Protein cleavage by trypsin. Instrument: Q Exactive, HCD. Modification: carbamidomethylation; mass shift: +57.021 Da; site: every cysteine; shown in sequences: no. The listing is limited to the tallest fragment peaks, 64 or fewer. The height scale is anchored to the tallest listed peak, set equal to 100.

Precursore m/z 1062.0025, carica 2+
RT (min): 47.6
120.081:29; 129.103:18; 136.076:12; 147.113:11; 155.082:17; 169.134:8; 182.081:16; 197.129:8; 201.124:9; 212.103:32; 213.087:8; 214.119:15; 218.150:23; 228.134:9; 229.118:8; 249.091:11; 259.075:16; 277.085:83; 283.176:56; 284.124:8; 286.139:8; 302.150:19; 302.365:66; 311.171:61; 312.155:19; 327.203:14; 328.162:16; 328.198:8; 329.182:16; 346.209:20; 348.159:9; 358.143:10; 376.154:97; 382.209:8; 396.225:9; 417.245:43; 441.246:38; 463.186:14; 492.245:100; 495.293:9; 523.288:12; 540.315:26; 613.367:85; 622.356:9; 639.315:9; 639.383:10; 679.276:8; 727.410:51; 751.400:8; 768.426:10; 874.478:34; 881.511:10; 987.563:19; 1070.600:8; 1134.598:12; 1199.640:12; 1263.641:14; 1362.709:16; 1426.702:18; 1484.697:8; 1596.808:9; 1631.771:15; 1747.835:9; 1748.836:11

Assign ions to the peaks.
120.081  imm F
129.103  y1-H2O+
136.076  imm Y
147.113  y1+
169.134  internal PV-CO
197.129  internal PV
201.124  y2-NH3+
212.103  internal NP
213.087  b2-CH4SO+
218.150  y2+
229.118  internal EV
249.091  a2+
259.075  b2-H2O+
277.085  b2+
311.171  internal NPV
312.155  b3-CH4SO+
328.198  y3-H2O+
329.182  y3-NH3+
346.209  y3+
348.159  a3+
358.143  b3-H2O+
376.154  b3+
382.209  internal NPVA
396.225  internal PVAQ
417.245  y4+
463.186  b4+
613.367  y6+
679.276  b6-H2O+
727.410  y7+
874.478  y8+
987.563  y9+
1070.600  y10-CH4SO+
1134.598  y10+
1199.640  y11-CH4SO+
1263.641  y11+
1362.709  y12-CH4SO+
1426.702  y12+
1596.808  y14-CH4SO+
1747.835  y15+
1748.836  y15+ 13C

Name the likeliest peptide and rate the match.
M(+15.99)EVSSFYEM(+15.99)LFNPVAQAK
Assignment confidence: 90%

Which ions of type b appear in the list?
b2, b3 and b4.

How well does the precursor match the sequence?
The error is +7.2 ppm, given a calculated m/z of 1061.9948.

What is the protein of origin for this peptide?
Cytochrome bd-I ubiquinol oxidase subunit CydA (JBJ86_12405, A0AAN5PJI9), residues 169 to 186; it is shared, with other genes numbering 2.

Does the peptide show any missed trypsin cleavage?
None were missed.